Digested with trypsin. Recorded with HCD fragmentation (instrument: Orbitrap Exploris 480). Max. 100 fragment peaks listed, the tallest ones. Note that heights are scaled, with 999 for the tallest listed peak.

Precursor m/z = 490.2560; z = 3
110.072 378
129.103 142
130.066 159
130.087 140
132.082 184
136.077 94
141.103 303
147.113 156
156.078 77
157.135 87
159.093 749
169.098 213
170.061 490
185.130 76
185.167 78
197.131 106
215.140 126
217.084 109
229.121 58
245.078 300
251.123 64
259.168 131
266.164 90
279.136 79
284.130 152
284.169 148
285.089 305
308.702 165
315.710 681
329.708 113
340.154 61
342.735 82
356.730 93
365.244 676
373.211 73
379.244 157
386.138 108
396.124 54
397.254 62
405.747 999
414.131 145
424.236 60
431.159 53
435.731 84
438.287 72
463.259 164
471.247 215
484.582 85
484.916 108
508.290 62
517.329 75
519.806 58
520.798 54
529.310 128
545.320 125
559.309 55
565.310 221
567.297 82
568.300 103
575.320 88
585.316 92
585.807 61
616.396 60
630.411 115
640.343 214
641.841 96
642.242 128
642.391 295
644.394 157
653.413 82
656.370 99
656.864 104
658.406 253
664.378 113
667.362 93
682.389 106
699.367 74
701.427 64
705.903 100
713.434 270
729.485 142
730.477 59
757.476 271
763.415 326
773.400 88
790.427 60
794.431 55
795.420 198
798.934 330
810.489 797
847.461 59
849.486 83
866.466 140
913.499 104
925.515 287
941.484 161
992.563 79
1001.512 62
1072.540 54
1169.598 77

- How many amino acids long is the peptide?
  It has 12 residues.

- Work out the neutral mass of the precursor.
  1467.746 Da [(m/z − 1.00728) × 3].

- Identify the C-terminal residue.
  K = lysine.

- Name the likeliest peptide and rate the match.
  WDEIDPAIRPEK
Confidence: 99%

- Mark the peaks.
  129.103,y1-H2O
130.066,y2-NH3++
130.087,y1-NH3
147.113,y1
159.093,imm. W
373.211,y3
405.747,y7++
431.159,b3
438.287,int. PAIR
463.259,y8++
484.582,parent-NH3+++
484.916,parent-NH3+++ iso1
519.806,y9++
529.310,y4
575.320,y10-H2O++
641.841,y11++
642.391,y5
664.378,int. PAIRPE
713.434,y6
810.489,y7
925.515,y8
Further peaks fit a co-eluting peptide: RKPYLVPADVYRPAAIDQLHK [z=5] - b4 545.320, y5 640.343, b5 658.406, b6 757.476, y9 992.563